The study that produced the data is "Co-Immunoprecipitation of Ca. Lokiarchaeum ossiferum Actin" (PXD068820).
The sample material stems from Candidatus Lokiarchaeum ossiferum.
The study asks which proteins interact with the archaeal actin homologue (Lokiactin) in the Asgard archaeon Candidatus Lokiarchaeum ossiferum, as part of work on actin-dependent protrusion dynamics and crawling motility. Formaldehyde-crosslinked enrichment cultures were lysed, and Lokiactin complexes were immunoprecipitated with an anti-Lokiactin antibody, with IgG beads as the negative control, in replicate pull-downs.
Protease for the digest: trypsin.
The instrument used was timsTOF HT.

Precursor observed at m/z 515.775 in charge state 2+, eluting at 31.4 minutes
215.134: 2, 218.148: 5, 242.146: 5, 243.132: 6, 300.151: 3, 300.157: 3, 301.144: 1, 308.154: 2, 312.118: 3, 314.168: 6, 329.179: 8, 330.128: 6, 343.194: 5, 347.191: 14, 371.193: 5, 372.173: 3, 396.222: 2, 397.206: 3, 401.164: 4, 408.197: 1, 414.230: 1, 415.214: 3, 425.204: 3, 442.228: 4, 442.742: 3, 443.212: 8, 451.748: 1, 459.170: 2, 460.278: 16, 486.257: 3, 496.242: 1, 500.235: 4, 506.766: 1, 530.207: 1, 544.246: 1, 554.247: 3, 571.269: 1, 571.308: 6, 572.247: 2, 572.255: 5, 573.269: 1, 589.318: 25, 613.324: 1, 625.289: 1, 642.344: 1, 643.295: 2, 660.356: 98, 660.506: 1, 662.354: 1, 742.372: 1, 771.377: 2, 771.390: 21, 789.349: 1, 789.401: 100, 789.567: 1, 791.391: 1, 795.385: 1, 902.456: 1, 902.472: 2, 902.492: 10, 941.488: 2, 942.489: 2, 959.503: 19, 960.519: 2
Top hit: AGLEAEIEAK
Chance of being right: 0.99
Mods: none; Calculated monoisotopic mass: 1029.5342 Da; Organism: Candidatus Lokiarchaeum; Observed mass: 1029.535 Da; Stretches of unproven order: A9-K10
Annotated peaks:
  218.15 y2
  242.15 b3
  243.13 LE internal
  300.16 GLE internal
  312.12 EAE-H2O internal
  329.18 y3-H2O
  330.13 EAE internal
  347.19 y3
  371.19 b4
  442.23 b5
  442.74 y8-H2O²⁺
  443.21 LEAE internal
  451.75 y8²⁺
  460.28 y4
  506.77 p-H2O²⁺
  571.27 b6
  571.31 y5-H2O
  589.32 y5
  642.34 y6-H2O
  660.36 y6
  771.39 y7-H2O
  789.40 y7
  795.39 b8-H2O
  902.49 y8
  941.49 y9-H2O
  942.49 y9-NH3
  959.50 y9